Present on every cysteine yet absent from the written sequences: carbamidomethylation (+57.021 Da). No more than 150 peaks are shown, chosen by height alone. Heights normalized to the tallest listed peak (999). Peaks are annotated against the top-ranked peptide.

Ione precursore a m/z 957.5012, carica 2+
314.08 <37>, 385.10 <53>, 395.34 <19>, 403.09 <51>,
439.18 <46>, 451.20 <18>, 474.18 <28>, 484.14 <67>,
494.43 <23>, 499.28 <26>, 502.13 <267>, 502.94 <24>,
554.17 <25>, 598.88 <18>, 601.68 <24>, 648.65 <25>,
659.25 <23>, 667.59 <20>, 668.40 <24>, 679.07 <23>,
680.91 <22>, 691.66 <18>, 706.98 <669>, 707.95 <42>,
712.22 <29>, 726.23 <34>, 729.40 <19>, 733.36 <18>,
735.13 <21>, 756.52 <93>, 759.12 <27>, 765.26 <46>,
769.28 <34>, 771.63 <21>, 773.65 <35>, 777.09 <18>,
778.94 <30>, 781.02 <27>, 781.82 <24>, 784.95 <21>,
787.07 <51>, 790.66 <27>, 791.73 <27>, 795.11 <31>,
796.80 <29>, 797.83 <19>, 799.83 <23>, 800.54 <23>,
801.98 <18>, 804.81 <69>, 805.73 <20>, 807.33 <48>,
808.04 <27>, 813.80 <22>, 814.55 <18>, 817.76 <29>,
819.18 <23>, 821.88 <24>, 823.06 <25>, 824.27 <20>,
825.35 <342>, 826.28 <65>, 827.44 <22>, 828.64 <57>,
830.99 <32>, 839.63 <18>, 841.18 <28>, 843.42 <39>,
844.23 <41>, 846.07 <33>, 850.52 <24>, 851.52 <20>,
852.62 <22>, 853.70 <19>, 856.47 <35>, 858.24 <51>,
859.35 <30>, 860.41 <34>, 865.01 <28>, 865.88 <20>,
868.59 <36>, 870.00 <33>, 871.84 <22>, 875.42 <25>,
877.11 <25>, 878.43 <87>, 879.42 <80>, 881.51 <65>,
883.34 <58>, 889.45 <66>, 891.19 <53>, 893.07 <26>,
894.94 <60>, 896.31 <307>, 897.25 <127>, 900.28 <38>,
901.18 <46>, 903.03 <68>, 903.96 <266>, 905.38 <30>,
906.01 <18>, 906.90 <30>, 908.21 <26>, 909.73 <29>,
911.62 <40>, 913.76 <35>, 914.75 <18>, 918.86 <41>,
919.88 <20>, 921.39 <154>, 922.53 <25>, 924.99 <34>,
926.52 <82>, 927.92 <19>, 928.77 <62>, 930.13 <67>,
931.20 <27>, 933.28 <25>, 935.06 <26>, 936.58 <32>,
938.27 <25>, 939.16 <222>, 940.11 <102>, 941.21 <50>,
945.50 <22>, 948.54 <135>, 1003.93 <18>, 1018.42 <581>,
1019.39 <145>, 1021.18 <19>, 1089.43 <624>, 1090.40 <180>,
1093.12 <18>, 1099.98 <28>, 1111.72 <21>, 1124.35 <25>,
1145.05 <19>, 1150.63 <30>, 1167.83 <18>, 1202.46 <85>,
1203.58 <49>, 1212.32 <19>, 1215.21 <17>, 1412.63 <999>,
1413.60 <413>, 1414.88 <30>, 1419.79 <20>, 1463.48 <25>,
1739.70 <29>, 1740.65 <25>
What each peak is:
| m/z | ion |
|---|---|
| 451.20 | y3 |
| 921.39 | y7 |
| 1018.42 | y8 |
| 1089.43 | y9 |
| 1202.46 | y10 |
| 1412.63 | y12 |
| 706.98 | y12 2+ |
| 756.52 | y13 2+ |
| 403.09 | b4 |
| 502.13 | b5 |
| 712.22 | b7 |
| 825.35 | b8 |
| 896.31 | b9 |
| 1739.70 | b16 |
| 314.08 | b3-H2O |
| 385.10 | b4-H2O |
| 484.14 | b5-H2O |
| 878.43 | b9-H2O |
| 474.18 | a5 |
| 948.54 | p-H2O 2+ |
| 502.94 | b5 M+1 |
| 826.28 | b8 M+1 |
| 897.25 | b9 M+1 |
| 922.53 | y7 M+1 |
| 1019.39 | y8 M+1 |
| 1203.58 | y10 M+1 |
| 1413.60 | y12 M+1 |
| 1740.65 | b16 M+1 |
Match: DDTAVPLLAPNQDIYLR 0.99
PTMs: none | Bond coverage: 8 of 16 | From protein: Protein HemX (hemX, P09127) | Measured neutral mass: 1912.988 Da | Order taken from the database: D1-A4, P6-L7, N11-I14, Y15-L16

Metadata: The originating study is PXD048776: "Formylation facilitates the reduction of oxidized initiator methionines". The sample under study is from Escherichia coli. Sample details: method: C18 nanoLC, Orbitrap Fusion Lumos, positive mode, DDA CID. Proteins were cut into peptides with trypsin. Note that fragmentation was by CID. MS2 resolution: low (0.5 m/z tolerance).